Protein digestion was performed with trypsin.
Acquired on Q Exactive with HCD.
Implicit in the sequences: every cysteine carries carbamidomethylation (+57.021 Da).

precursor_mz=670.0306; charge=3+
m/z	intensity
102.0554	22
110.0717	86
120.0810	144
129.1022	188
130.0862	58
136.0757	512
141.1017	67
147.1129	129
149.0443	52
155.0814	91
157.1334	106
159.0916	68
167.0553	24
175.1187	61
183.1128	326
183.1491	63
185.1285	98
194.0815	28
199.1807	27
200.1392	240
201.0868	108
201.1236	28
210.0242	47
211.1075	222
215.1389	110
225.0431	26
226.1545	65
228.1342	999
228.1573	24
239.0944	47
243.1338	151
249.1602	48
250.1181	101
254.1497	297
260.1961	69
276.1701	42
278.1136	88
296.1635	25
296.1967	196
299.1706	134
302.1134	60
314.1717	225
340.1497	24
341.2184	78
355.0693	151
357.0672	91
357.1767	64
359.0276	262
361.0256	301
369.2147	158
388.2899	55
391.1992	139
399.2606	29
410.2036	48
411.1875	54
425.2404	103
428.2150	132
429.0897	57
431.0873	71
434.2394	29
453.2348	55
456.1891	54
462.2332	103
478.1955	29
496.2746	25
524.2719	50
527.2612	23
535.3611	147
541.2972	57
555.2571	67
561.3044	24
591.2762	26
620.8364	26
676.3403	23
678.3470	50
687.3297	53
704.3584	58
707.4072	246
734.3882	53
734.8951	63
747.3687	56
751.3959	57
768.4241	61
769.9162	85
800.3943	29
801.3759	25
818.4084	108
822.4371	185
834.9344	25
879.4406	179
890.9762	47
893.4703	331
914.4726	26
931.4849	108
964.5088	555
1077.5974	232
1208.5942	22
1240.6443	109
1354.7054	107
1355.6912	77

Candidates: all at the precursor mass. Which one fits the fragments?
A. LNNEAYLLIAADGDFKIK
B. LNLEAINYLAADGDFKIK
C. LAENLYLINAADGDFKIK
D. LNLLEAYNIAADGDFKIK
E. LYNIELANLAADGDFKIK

Answer: B

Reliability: 99%
Identified fragments: 102.0554 = Imm-E, 120.0810 = Imm-F, 129.1022 = y1-H2O, 130.0862 = y1-NH3, 136.0757 = Imm-Y, 147.1129 = y1, 157.1334 = int AI-CO, 185.1285 = int AI, 200.1392 = a2, 201.0868 = int EA, 211.1075 = b2-NH3, 215.1389 = int LE-CO, 228.1342 = b2, 243.1338 = int LE, 250.1181 = int NY-CO, 260.1961 = y2, 276.1701 = int FK, 278.1136 = int NY, 299.1706 = int AIN, 314.1717 = int LEA, 341.2184 = b3, 357.1767 = int NLE, 388.2899 = y3, 391.1992 = int INY, 428.2150 = int NLEA, 453.2348 = b4-NH3, 462.2332 = int AINY, 524.2719 = b5-NH3, 535.3611 = y4, 541.2972 = b5, 620.8364 = y11++, 707.4072 = y6, 734.3882 = y13++, 734.8951 = y13++ M+1, 751.3959 = b7-NH3, 768.4241 = b7, 769.9162 = y14++, 822.4371 = y7, 890.9762 = y16++, 893.4703 = y8, 914.4726 = b8-NH3, 931.4849 = b8, 964.5088 = y9, 1077.5974 = y10, 1240.6443 = y11, 1354.7054 = y12